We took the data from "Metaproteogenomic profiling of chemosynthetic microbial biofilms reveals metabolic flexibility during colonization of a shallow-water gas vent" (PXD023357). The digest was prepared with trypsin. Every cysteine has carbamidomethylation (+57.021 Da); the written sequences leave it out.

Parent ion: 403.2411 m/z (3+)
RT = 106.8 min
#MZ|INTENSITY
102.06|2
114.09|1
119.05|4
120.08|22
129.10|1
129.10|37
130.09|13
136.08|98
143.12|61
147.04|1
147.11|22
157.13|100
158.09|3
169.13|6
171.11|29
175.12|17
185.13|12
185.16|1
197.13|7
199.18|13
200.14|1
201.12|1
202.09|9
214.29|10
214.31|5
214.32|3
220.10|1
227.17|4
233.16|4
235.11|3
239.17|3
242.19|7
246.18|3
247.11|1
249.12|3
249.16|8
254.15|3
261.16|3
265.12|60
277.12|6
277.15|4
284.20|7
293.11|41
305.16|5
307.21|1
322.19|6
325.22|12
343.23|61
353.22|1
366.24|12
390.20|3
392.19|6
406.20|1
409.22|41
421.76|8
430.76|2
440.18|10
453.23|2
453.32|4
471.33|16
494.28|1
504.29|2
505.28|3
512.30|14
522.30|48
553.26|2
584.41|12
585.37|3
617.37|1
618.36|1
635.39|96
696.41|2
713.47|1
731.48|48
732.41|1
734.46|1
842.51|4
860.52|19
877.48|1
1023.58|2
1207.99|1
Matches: {"AIYEFLKPVK": 0.99}
Molecular formula: C60H94N12O14
Calculated monoisotopic mass: 1206.7012 Da
Precursor mass error: +0.2 ppm
Cleavages seen: 8 of 9
Measured neutral mass: 1206.701 Da
Order not shown by the fragments: A1-I2
Labelled peaks: E immonium = 102.06 | F immonium = 120.08 | y1-H2O = 129.10 | y1-NH3 = 130.09 | Y immonium = 136.08 | y1 = 147.11 | a2 = 157.13 | internal-PV-CO = 169.13 | b2 = 185.13 | internal-PV = 197.13 | internal-FL-CO = 233.16 | internal-LK = 242.19 | y2 = 246.18 | internal-EF-CO = 249.12 | internal-IY-CO = 249.16 | internal-FL = 261.16 | internal-YE-CO = 265.12 | internal-EF = 277.12 | internal-IY = 277.15 | y5-NH3²⁺ = 284.20 | internal-YE = 293.11 | y3-H2O = 325.22 | y3 = 343.23 | y6²⁺ = 366.24 | internal-EFL = 390.20 | internal-IYE = 406.20 | y7-H2O²⁺ = 421.76 | y7²⁺ = 430.76 | internal-YEF = 440.18 | y4-H2O = 453.32 | y4 = 471.33 | y8²⁺ = 512.30 | b9-H2O²⁺ = 522.30 | internal-IYEF = 553.26 | y5 = 584.41 | y6 = 731.48 | y7-H2O = 842.51 | y7 = 860.52 | y8 = 1023.58